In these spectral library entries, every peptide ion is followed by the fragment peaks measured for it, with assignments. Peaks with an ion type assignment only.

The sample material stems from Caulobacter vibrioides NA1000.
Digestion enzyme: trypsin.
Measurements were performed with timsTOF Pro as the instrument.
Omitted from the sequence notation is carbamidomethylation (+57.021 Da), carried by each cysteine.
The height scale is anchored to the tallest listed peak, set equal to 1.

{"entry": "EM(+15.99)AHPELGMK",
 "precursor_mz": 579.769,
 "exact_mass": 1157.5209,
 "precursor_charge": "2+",
 "mzs": [259.070,284.125,335.177,337.678,406.211,448.257,457.189,467.168,485.177,547.771,570.760,571.252,577.302,674.351,693.269,806.347,811.408,881.391,882.457,1012.428],
 "intensities": [0.043,0.036,0.068,0.041,0.058,0.043,0.092,0.053,0.092,0.164,0.540,0.090,0.041,1.000,0.043,0.038,0.171,0.046,0.065,0.068],
 "annotation": ["b2-H2O","b3-CH4SO","y3","y6^2","y7^2","y4","a4","b4-H2O","b4","precursor-CH4SO^2","precursor-H2O^2","precursor-NH3^2","y5","y6","b6-H2O","b7-H2O","y7","b8","y8","b9"]}
Confidence in the match: confident